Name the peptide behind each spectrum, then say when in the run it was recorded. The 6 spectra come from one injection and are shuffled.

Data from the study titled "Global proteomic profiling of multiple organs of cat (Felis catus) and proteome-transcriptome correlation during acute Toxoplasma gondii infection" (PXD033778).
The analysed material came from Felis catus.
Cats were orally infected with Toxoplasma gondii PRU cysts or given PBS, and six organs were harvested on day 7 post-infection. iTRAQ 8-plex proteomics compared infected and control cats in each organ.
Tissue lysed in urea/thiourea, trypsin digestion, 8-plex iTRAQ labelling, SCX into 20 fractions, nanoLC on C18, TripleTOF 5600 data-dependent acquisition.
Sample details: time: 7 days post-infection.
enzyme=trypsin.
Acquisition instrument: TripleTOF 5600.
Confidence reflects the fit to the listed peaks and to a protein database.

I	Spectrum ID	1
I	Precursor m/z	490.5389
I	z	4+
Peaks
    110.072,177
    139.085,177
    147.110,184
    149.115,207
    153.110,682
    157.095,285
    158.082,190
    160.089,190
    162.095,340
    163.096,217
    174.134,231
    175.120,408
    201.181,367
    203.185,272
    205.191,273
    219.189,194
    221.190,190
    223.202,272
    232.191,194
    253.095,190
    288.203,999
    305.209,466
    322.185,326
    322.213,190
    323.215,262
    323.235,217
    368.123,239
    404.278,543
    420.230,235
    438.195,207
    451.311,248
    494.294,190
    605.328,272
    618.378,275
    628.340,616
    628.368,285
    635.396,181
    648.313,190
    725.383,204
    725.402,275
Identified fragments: [(175.12, "y1"), (288.20, "y2"), (404.28, "b1"), (618.38, "b3"), (628.34, "y5"), (725.40, "y6")]
Peptide: [+304.2054]-VVDK[+304.2054]PSPPQDIR, probability 99%
Retention time: 23.1 min

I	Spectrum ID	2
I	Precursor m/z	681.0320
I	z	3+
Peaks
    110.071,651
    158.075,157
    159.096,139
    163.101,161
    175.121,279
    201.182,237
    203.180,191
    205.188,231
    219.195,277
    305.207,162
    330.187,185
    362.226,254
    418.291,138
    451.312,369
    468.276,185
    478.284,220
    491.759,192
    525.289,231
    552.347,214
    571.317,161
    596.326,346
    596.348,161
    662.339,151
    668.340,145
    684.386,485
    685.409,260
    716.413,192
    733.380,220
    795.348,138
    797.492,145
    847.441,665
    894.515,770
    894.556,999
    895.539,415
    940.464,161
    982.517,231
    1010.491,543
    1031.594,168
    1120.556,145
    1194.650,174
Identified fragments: [(110.07, "immonium H"), (175.12, "y1"), (468.28, "b1"), (525.29, "b2"), (596.33, "b3"), (684.39, "y6"), (733.38, "b4"), (797.49, "y7"), (847.44, "b5"), (894.56, "y8"), (1010.49, "b6"), (1031.59, "y9"), (1194.65, "y10")]
Peptide: [+304.2054]-YGAHNYHPLPVALER, probability 99%
Retention time: 28.5 min

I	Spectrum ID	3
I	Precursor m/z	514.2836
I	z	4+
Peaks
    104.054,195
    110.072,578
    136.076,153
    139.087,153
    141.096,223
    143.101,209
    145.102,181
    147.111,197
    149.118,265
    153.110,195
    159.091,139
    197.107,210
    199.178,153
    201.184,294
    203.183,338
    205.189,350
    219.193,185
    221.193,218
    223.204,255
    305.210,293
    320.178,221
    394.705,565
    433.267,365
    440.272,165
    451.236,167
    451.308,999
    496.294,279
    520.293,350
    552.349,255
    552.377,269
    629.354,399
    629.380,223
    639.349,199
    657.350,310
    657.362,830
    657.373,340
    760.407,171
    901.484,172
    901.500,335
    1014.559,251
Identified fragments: [(104.05, "immonium M"), (110.07, "immonium H"), (305.21, "tag ion"), (320.18, "b3-H2O 2+"), (394.71, "b4 2+"), (433.27, "b1"), (520.29, "b2"), (552.38, "y2"), (639.35, "b3-H2O"), (657.36, "b3"), (901.48, "b5"), (1014.56, "b6")]
Peptide: [+304.2054]-QSHMLLIEDMTK[+304.2054], probability 99%
Retention time: 35.8 min

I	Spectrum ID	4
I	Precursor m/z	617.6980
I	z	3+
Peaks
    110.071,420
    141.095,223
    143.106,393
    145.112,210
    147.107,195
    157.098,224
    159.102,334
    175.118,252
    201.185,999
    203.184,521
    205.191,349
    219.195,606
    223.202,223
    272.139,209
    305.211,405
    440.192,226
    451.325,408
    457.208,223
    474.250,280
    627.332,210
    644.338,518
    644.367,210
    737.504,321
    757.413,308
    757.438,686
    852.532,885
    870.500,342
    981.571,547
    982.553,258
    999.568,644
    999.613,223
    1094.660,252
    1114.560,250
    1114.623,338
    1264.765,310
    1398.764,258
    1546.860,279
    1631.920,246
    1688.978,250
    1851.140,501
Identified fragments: [(175.12, "y1"), (272.14, "y2-NH3"), (305.21, "tag ion"), (457.21, "y4-NH3"), (474.25, "y4"), (627.33, "y6-NH3"), (644.34, "y6"), (737.50, "b1"), (757.44, "y7"), (852.53, "b2"), (870.50, "y8"), (981.57, "b3"), (999.57, "y9"), (1094.66, "b4"), (1114.56, "y10"), (1264.77, "b6")]
Peptide: [+304.2054]-K[+304.2054]DEILGIANNR, probability 99%
Retention time: 31.7 min

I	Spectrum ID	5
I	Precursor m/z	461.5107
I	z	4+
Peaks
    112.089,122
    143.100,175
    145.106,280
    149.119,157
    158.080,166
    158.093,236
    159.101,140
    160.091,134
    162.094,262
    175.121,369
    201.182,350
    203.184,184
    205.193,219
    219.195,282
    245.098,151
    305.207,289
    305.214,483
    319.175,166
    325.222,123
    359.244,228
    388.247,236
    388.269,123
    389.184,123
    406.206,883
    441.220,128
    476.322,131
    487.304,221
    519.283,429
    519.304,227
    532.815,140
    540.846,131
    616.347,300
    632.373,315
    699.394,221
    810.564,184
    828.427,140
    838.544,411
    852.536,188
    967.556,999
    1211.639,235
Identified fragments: [(112.09, "immonium R-NH3"), (158.09, "y1-NH3"), (160.09, "y3 2+"), (175.12, "y1"), (245.10, "int PM[+15.9949]"), (305.21, "tag ion"), (319.18, "y3"), (389.18, "y4-NH3"), (406.21, "y4"), (519.28, "y5"), (532.82, "b4 2+"), (632.37, "y6"), (852.54, "b2"), (967.56, "b3"), (1211.64, "b5")]
Peptide: [+304.2054]-K[+304.2054]DDPM[+15.9949]LLSSGR, probability 99%
Retention time: 20.3 min

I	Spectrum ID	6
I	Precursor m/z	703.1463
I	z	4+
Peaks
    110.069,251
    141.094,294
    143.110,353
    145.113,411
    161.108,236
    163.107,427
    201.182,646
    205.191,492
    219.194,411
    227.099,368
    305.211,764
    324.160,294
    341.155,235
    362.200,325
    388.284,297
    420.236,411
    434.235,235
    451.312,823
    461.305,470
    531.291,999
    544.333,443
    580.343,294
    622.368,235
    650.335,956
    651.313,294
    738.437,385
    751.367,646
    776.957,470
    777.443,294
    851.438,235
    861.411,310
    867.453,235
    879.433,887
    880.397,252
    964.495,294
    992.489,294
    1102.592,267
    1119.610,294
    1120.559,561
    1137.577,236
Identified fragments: [(227.10, "int PE"), (305.21, "tag ion"), (420.24, "b1"), (434.24, "y5 2+"), (451.31, "y1"), (531.29, "y7 2+"), (650.34, "b3"), (738.44, "y4"), (751.37, "b4"), (776.96, "b8 2+"), (851.44, "a5"), (861.41, "b5-H2O"), (867.45, "y5"), (879.43, "b5"), (1120.56, "b7")]
Peptide: [+304.2054]-DTETQIQK[+304.2054]PVPPESAEK[+304.2054], probability 99%
Retention time: 24.3 min